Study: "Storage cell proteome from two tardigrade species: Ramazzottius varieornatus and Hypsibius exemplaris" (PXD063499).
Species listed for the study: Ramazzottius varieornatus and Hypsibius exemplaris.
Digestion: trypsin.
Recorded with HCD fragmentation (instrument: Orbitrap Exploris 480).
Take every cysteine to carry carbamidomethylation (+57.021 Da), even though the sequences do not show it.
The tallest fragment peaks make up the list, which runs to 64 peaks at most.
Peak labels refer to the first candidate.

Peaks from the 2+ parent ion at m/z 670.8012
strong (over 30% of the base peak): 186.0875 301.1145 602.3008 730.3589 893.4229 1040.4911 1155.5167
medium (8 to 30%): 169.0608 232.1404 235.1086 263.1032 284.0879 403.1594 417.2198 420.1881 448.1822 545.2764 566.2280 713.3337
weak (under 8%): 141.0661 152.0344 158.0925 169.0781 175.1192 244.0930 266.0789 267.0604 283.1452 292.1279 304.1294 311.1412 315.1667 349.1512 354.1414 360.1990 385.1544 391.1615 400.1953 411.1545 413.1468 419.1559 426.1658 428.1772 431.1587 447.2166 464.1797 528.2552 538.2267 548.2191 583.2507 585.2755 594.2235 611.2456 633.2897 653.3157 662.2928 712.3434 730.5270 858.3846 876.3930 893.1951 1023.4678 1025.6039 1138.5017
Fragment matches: 602.3008 [y6] | 893.4229 [y8] | 730.3589 [y7] | 1155.5167 [y10] | 301.1145 [b3] | 186.0875 [b2] | 1040.4911 [y9] | 169.0608 [b2-NH3] | 417.2198 [y4] | 284.0879 [b3-NH3] | 713.3337 [y7-NH3] | 232.1404 [y2] | 545.2764 [y5] | 420.1881 [a4] | 235.1086 [DF-CO internal] | 263.1032 [DF internal] | 448.1822 [b4] | 292.1279 [YQ internal] | 611.2456 [b5] | 585.2755 [y6-NH3] | 876.3930 [y8-NH3] | 283.1452 [FY-CO internal] | 431.1587 [b4-NH3] | 426.1658 [DFY internal] | 1138.5017 [y10-NH3] | 583.2507 [a5] | 360.1990 [y3] | 1023.4678 [y9-NH3] | 175.1192 [y1] | 244.0930 [QD internal] | 158.0925 [a2] | 349.1512 [YQG internal] | 662.2928 [p-NH3++] | 594.2235 [b5-NH3] | 528.2552 [y5-NH3] | 447.2166 [y8++] | 391.1615 [QDF internal] | 633.2897 [y11-H2O++] | 400.1953 [y4-NH3] | 311.1412 [FY internal]
Candidate: GQDFYQGQGQGR
Est. probability: 0.99
Could also be: none
Formula: C56H81N19O20 | Calculated monoisotopic mass: 1339.5905 Da | Share of listed intensity explained: 88% | Cleavages seen: 10 of 11 | From protein: Uncharacterized protein (RvY_01002-1, A0A1D1UES0) | Protein's organism: Ramazzottius varieornatus | Precursor neutral mass: 1339.588 Da | Order not shown by the fragments: G1-Q2